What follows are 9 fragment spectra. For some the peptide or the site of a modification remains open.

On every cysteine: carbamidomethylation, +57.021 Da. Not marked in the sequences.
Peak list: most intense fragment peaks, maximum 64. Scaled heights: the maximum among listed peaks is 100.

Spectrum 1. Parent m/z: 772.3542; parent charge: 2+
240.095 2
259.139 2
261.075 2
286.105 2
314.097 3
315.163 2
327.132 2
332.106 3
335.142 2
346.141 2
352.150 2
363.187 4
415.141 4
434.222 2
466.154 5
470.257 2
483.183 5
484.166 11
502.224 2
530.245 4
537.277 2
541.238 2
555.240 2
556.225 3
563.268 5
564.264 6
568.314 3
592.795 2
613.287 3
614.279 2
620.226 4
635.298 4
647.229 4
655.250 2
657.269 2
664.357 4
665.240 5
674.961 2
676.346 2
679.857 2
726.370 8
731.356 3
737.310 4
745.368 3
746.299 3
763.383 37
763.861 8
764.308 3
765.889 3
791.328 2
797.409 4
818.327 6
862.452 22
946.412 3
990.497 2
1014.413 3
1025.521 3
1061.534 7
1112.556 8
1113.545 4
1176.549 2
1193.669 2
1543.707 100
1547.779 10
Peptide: QE(-18.01)QDTYALSSYTR, probability 35%; another sequence or form, probability 65%
Peak assignments:
726.370,y6+
1061.534,y9+
818.327,b7+
483.183,b4+
466.154,b4-NH3+
797.409,y7+
613.287,y5+
259.139,y2-NH3+
240.095,b2+
1176.549,y10+

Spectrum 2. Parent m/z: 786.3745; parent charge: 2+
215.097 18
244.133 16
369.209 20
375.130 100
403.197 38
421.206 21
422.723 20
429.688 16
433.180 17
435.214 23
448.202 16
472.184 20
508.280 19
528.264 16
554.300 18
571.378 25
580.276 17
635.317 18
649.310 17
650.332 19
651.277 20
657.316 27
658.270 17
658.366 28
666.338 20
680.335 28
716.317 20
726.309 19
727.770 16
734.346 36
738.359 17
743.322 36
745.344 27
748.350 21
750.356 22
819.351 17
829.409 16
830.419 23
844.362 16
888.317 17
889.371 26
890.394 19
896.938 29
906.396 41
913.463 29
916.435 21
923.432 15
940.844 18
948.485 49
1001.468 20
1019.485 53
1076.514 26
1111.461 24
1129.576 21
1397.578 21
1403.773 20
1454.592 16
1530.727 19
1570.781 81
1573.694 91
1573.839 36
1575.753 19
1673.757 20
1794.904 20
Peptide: MNEPLASYLGYTVN, probability 99%
Chemical formula: C70H106N16O23S; Mass error: +0.4 ppm; Backbone bonds with an ion: 7 of 13; Source protein: Integrin alpha-1 (Itga1, Q3V3R4)
Peak assignments:
375.130,b3+
1019.485,b9+
906.396,b8+
743.322,b7+
1076.514,b10+
889.371,b8-NH3+
916.435,y8+
421.206,internal SYLG
472.184,b4+
369.209,internal PLAS
1001.468,b9-H2O+
666.338,y6+
726.309,b7-NH3+
215.097,y2-NH3+
649.310,y6-NH3+
829.409,y7+

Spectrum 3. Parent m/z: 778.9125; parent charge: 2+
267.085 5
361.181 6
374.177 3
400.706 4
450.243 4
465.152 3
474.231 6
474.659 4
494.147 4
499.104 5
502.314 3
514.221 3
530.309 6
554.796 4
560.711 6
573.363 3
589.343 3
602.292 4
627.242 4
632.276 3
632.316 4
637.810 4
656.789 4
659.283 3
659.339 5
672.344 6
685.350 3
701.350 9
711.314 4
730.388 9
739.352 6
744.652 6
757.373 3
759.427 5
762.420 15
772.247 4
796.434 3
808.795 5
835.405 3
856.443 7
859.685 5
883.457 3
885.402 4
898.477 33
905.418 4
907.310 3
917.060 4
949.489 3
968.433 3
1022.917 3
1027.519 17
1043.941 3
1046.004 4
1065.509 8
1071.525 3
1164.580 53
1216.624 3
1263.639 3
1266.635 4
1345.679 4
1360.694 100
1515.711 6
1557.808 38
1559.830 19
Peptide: PVPVHEHEVGTLSR, probability 90%
Chemical formula: C68H109N21O21; Mass error: -0.2 ppm; Backbone bonds with an ion: 6 of 13; Source protein: Protein SPMIP7 (Spmip7, Q5NC83)
Peak assignments:
1360.694,y12+
1164.580,y10+
898.477,y8+
1027.519,y9+
730.388,y13++
530.309,b5+
672.344,y12-NH3++
632.316,y11++
1263.639,y11+
502.314,a5+

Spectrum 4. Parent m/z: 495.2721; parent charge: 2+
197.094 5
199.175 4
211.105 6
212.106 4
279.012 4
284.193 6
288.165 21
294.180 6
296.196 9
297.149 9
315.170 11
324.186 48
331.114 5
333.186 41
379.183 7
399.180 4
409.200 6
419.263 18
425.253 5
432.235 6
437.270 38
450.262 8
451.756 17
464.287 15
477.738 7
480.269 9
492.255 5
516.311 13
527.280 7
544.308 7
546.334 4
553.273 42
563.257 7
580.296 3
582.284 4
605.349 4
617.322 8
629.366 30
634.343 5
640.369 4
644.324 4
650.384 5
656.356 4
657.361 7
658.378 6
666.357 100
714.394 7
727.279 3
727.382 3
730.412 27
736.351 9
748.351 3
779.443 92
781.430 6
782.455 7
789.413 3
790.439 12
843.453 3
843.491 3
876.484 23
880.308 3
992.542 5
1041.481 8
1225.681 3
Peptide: (+26.02)-SPILGYWK, probability 85%; another sequence or form, probability 15%
Mass error: -8.6 ppm; Backbone bonds with an ion: 6 of 7; Source protein: Glutathione S-transferase class-mu 26 kDa isozyme (P08515)
Peak assignments:
666.357,y5+
779.443,y6+
324.186,b3+
553.273,y4+
333.186,y2+
437.270,b4+
876.484,y7+
419.263,b4-H2O+
296.196,a3+
657.361,b6+
544.308,internal PILGY
284.193,internal ILG
211.105,b2+
843.453,b7+

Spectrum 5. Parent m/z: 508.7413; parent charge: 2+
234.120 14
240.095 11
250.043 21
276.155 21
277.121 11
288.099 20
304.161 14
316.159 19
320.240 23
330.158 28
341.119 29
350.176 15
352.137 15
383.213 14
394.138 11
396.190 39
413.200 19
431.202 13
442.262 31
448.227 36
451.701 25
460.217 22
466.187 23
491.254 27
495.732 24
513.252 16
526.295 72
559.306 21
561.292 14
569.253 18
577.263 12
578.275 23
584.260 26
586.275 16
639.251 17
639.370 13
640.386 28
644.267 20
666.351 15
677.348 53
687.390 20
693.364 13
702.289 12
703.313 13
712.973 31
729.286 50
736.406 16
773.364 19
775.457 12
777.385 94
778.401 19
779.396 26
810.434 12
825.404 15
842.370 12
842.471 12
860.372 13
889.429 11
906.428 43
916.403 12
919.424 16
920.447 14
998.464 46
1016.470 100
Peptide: QE(-18.01)TVECLR, probability 50%; another sequence or form, probability 50%
Peak assignments:
1016.470,prec+
777.385,y6+
729.286,b6+
448.227,y3+
330.158,y5-NH3++
569.253,b5+
431.202,y3-NH3+
577.263,y4+
842.370,b7+
240.095,b2+

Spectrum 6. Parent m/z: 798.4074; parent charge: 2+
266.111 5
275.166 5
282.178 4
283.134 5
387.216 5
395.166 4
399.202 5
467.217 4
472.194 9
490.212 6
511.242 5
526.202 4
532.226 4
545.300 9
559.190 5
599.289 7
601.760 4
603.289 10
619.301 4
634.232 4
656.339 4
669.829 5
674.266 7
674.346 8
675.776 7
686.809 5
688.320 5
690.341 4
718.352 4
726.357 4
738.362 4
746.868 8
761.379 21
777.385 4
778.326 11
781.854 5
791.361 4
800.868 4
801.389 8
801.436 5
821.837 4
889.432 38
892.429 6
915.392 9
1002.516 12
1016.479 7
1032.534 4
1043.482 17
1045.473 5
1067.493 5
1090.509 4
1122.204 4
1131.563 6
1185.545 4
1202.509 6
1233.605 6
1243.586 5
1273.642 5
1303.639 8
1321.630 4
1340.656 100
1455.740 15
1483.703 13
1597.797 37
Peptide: AAIPSIKHCLDN(+0.98)GAK, probability 65%; another sequence or form, probability 35%
Peak assignments:
1043.482,y9+
778.326,y7+
915.392,y8+
1243.586,y11+
275.166,y3+
718.352,y13-H2O++
526.202,internal HCLD
282.178,internal AIP
1321.630,b12+

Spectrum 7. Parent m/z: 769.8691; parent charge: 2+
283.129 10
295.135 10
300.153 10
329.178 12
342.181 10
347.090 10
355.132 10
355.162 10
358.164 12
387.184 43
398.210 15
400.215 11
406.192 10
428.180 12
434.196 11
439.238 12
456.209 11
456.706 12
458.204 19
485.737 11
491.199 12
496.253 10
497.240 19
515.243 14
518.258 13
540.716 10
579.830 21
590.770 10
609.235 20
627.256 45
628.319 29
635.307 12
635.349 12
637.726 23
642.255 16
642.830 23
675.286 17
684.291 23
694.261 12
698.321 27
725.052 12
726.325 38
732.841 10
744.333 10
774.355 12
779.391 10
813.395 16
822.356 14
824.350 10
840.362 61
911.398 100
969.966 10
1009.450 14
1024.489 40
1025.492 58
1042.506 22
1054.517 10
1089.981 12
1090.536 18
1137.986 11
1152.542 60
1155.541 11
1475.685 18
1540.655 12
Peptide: HDLTCVNALQSGQ(-17.03)I, probability 70%; another sequence or form, probability 30%
Peak assignments:
911.398,b8+
840.362,b7+
1152.542,b10+
627.256,b5+
387.184,y4+
1024.489,b9+
726.325,b6+
628.319,y6+
698.321,a6+
609.235,b5-H2O+
497.240,y5-H2O+
813.395,y8+
822.356,b7-H2O+
515.243,y5+
456.706,b8++ iso1
329.178,internal LQS
400.215,internal ALQS
456.209,b8++
1155.541,y11-H2O+
300.153,y3+
283.129,y3-NH3+
1054.517,y10-H2O+

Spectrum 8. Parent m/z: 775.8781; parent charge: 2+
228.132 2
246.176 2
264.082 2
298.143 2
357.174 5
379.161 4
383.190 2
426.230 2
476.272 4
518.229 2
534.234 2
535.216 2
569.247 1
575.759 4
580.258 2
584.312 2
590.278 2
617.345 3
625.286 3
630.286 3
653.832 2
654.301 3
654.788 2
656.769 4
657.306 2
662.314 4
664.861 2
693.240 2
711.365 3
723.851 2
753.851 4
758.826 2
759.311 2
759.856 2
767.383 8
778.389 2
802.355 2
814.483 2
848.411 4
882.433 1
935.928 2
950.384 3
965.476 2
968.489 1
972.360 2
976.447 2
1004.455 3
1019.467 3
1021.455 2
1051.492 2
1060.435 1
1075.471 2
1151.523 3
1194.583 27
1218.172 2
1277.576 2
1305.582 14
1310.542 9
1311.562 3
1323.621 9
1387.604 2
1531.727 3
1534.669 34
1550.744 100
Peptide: no reliable match

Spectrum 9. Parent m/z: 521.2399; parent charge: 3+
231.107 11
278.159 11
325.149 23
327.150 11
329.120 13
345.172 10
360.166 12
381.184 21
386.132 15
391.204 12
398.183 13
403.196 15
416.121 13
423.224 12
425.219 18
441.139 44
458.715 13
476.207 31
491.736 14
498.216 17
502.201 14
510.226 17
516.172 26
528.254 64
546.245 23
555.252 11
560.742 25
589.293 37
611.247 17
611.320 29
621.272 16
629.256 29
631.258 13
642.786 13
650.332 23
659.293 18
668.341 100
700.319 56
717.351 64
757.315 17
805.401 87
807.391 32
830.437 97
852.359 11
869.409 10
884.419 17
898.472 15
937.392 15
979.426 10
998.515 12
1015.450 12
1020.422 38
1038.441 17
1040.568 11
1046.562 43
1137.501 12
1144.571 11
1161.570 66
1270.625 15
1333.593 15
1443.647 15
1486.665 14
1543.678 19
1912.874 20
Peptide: GET(-18.01)MDLQHGSVFMK, probability 50%; GE(-18.01)TMDLQHGSVFMK, probability 35%; another sequence or form, probability 15%
Source protein: L-lactate dehydrogenase (Ldhal6b, Q8BVP2)
Peak assignments, assuming the first:
668.341,y6+
805.401,y7+
1161.570,y10+
1046.562,y9+
1020.422,b10-H2O+
476.207,b9++
611.320,y5+
629.256,b6+
516.172,b5+
560.742,b11-NH3++
650.332,y6-H2O+
381.184,internal HGSV
425.219,y3+
611.247,b6-H2O+
757.315,b7+
1038.441,b10+
1486.665,y13-H2O+
642.786,b12++
458.715,y8-NH3++
1137.501,b11+

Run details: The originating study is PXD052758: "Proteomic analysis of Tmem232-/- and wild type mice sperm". The analysed material came from Mus musculus. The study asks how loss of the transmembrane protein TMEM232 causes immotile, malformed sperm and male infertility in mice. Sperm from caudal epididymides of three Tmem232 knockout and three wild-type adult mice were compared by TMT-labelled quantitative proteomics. Digest: trypsin. The experiment used timsTOF Pro as its mass spectrometer. Peaks come from MaxQuant's processed lists, in which most multiply charged fragments are given as 1+.